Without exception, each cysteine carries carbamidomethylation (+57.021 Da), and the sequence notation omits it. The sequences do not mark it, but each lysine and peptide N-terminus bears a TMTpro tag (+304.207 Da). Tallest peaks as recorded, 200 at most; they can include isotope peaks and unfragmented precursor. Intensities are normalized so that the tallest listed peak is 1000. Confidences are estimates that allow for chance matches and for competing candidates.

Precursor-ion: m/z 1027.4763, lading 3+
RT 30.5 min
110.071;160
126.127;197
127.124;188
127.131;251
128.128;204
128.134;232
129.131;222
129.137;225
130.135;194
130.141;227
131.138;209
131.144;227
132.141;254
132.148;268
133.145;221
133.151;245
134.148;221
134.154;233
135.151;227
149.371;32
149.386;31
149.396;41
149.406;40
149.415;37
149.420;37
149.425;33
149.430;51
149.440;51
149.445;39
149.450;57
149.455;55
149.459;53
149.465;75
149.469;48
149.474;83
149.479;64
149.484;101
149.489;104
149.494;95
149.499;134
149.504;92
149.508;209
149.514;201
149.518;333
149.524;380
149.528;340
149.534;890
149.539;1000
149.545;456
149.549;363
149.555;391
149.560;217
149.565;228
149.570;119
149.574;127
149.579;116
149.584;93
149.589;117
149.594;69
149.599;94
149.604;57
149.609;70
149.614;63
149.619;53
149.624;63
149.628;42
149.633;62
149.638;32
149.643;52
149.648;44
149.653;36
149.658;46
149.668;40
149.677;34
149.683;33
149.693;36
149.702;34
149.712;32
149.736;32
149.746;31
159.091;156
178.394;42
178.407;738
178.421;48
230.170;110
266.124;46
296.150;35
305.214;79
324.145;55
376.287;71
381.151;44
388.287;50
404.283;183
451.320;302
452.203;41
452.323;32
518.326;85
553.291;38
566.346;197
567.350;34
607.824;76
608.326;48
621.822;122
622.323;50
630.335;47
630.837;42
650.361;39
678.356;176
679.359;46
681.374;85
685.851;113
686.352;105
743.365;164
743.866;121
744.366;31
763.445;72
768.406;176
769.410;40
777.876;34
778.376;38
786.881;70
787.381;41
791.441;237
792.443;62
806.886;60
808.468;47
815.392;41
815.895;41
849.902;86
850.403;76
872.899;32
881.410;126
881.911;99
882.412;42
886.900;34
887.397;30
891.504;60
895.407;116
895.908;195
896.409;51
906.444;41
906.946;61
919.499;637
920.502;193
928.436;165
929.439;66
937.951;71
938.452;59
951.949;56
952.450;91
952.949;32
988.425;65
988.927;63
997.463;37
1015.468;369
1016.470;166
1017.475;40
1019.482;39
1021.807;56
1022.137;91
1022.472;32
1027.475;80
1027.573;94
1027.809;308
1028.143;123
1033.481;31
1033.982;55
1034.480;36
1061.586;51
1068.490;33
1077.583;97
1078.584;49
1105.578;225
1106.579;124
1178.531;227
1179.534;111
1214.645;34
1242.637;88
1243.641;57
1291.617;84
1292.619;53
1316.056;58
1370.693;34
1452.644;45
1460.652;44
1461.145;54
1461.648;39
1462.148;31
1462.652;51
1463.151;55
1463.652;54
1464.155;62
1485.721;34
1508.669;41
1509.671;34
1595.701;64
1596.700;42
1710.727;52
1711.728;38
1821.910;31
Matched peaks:
y1: 451.320
y2: 566.346
y3: 681.374
y4: 768.406
y5: 928.436
y6: 1015.468
y7: 1178.531
y8: 1291.617
y10: 1508.669
y11: 1595.701
y12: 1710.727
y14^2: 988.425
b1: 404.283
b2: 518.326
b3: 678.356
b4: 791.441
b5: 919.499
b6: 1105.578
b7: 1242.637
b7^2: 621.822
b8: 1370.693
b8^2: 685.851
b9: 1485.721
b9^2: 743.365
b10^2: 786.881
b11^2: 815.392
b12^2: 895.407
b13^2: 951.949
b14^2: 1033.481
y6-H2O: 997.463
b10-H2O^2: 777.876
b11-NH3^2: 806.886
b12-NH3^2: 886.900
b15-NH3^2: 1068.490
a1: 376.287
a3: 650.361
a4: 763.445
a5: 891.504
a6: 1077.583
a7: 1214.645
parent-NH3^3: 1021.807
parent^3: 1027.475
int. HQD: 381.151
int. QWH: 452.203
H immonium: 110.071
W immonium: 159.091
tag ion: 305.214
reporter ion: 126.127
reporter ion: 127.124
reporter ion: 127.131
reporter ion: 128.128
reporter ion: 128.134
reporter ion: 129.131
reporter ion: 129.137
reporter ion: 130.135
reporter ion: 130.141
reporter ion: 131.138
reporter ion: 131.144
reporter ion: 132.141
reporter ion: 132.148
reporter ion: 133.145
reporter ion: 133.151
reporter ion: 134.148
reporter ion: 134.154
reporter ion: 135.151
y1 iso1: 452.323
y2 iso1: 567.350
b7^2 iso1: 622.323
b3 iso1: 679.359
b8^2 iso1: 686.352
b9^2 iso1: 743.866
b9^2 iso2: 744.366
y4 iso1: 769.410
b10-H2O^2 iso1: 778.376
b10^2 iso1: 787.381
b4 iso1: 792.443
b11^2 iso1: 815.895
b12-NH3^2 iso1: 887.397
b12^2 iso1: 895.908
b12^2 iso2: 896.409
b5 iso1: 920.502
y5 iso1: 929.439
b13^2 iso1: 952.450
b13^2 iso2: 952.949
y14^2 iso1: 988.927
y6 iso1: 1016.470
y6 iso2: 1017.475
parent-NH3^3 iso1: 1022.137
parent-NH3^3 iso2: 1022.472
b14^2 iso1: 1033.982
b14^2 iso2: 1034.480
a6 iso1: 1078.584
b6 iso1: 1106.579
y7 iso1: 1179.534
b7 iso1: 1243.641
y8 iso1: 1292.619
y10 iso1: 1509.671
y11 iso1: 1596.700
y12 iso1: 1711.728
Peptide: VNCIQWHQDSGCLYSCSDDK (almost certain, 99%)
Mods: only the fixed ones
Theoretical neutral mass: 3079.4083 Da
Precursor error: -0.4 ppm
Bonds covered: 19 of 19
Observed mass: 3079.407 Da

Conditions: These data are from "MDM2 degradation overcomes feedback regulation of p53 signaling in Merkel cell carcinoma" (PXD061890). Biological source: Homo sapiens. The protease here was trypsin. Instrument = Orbitrap Fusion Lumos; fragmentation = HCD.